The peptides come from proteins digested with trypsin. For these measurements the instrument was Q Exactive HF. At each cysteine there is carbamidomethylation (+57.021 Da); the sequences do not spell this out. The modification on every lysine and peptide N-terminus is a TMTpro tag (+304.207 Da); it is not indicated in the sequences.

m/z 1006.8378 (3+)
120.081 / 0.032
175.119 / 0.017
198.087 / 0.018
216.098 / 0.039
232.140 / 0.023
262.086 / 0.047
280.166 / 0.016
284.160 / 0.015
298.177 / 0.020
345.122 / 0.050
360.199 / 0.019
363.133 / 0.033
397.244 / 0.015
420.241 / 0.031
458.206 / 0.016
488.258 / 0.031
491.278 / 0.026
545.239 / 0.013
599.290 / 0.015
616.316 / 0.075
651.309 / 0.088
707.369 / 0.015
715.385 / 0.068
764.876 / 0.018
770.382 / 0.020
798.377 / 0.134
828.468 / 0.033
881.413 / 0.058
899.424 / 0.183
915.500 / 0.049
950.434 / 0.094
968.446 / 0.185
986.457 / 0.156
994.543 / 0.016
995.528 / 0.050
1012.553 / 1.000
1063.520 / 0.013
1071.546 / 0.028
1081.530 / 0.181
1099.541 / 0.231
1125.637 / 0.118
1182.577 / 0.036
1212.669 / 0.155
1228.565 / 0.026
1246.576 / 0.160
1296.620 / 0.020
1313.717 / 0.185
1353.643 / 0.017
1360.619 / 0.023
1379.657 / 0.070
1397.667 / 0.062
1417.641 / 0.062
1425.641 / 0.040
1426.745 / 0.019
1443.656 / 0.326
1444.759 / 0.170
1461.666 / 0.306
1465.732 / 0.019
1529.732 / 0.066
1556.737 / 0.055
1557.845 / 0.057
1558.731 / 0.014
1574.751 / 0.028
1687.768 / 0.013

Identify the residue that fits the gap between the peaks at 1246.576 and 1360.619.
A difference of 114.043 is observed; it matches asparagine (N), residue mass 114.043.

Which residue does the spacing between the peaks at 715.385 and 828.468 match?
The difference is 113.083, which corresponds to leucine or isoleucine (L/I), residue mass 113.084.

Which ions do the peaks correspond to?
175.119 y_1; 232.140 y_2; 360.199 y_3; 488.258 y_4; 616.316 y_5; 715.385 y_6; 828.468 y_7; 915.500 y_8; 1012.553 y_9; 1125.637 y_10; 1212.669 y_11; 1313.717 y_12; 1444.759 y_13; 1557.845 y_14; 420.241 b_1; 491.278 b_2; 651.309 b_3; 798.377 b_4; 899.424 b_5; 986.457 b_6; 1099.541 b_7; 1246.576 b_8; 1360.619 b_9; 1461.666 b_10; 1574.751 b_11; 599.290 y_5-NH3; 994.543 y_9-H2O; 995.528 y_9-NH3; 1426.745 y_13-H2O; 881.413 b_5-H2O; 968.446 b_6-H2O; 1081.530 b_7-H2O; 1182.577 b_8-CH4SO; 1228.565 b_8-H2O; 1296.620 b_9-CH4SO; 1397.667 b_10-CH4SO; 1443.656 b_10-H2O; 1556.737 b_11-H2O; 1687.768 b_12-H2O; 770.382 a_4; 1071.546 a_7; 198.087 internal NT-H2O; 216.098 internal NT; 262.086 internal M[+15.9949]N; 280.166 internal SLP-H2O; 298.177 internal SLP; 345.122 internal M[+15.9949]NT-H2O; 363.133 internal M[+15.9949]NT; 397.244 internal PSLV; 120.081 immonium F

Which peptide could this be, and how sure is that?
DACFTSLM[+15.9949]NTLMTSLPSLVQQQGR, 0.99

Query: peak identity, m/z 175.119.
The signal at m/z 175.119 is annotated y_1: the last residue (R), charge 1+.

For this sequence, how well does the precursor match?
theoretical_mz=1006.8388; error=-1.0 ppm.

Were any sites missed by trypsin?
No site was missed.

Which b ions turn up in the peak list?
b1, b2, b3, b4, b5, b6, b7, b8, b9, b10 and b11.